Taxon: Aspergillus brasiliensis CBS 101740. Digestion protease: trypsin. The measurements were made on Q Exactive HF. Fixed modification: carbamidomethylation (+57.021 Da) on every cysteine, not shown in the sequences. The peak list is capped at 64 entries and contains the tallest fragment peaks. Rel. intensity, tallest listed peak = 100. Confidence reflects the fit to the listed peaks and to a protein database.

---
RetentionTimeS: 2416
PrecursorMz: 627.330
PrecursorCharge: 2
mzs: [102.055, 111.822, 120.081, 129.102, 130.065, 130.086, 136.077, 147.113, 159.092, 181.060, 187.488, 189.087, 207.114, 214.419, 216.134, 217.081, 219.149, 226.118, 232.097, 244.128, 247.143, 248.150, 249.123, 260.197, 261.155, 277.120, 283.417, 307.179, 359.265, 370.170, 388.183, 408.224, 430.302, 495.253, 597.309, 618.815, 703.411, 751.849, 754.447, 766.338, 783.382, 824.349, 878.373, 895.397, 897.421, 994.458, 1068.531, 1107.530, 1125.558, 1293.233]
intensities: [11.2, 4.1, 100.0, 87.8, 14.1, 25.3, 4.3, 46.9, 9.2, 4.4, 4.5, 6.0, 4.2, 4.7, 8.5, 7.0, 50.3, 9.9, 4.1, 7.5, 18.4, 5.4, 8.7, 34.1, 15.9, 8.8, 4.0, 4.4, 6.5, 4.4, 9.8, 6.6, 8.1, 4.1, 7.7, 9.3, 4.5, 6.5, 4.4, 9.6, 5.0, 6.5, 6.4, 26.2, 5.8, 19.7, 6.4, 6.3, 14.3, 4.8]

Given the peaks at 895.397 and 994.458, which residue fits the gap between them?
Gap: 99.061 | Match: valine (V) | Residue mass: 99.068

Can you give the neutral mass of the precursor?
1252.645 Da. Working: subtract the proton mass 1.00728 from the m/z, then multiply by 2.

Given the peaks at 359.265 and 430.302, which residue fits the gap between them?
The gap equals 71.037 and corresponds to alanine (A), which has a residue mass of 71.037.

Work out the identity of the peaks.
y_1 (147.113), y_2 (260.197), y_3 (359.265), y_4 (430.302), y_6 (703.411), y_9 (1068.531), y_10 (1125.558), b_4 (388.183), b_7 (824.349), b_8 (895.397), b_9 (994.458), b_10 (1107.530), y_1-H2O (129.102), y_1-NH3 (130.086), b_4-H2O (370.170), b_8-NH3 (878.373), prec-NH3²⁺ (618.815), Imm-Y (136.077), Imm-W (159.092)

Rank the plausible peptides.
KGSDYSWAVLK
Estimated confidence: 0.99

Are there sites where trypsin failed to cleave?
Missed after K1; count 1.

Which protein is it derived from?
Nephrocystin 3-like N-terminal domain-containing protein (ASPBRDRAFT_162737, A0A1L9U5M6), residues 1121 to 1131.

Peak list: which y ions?
y1, y2, y3, y4, y6, y9 and y10.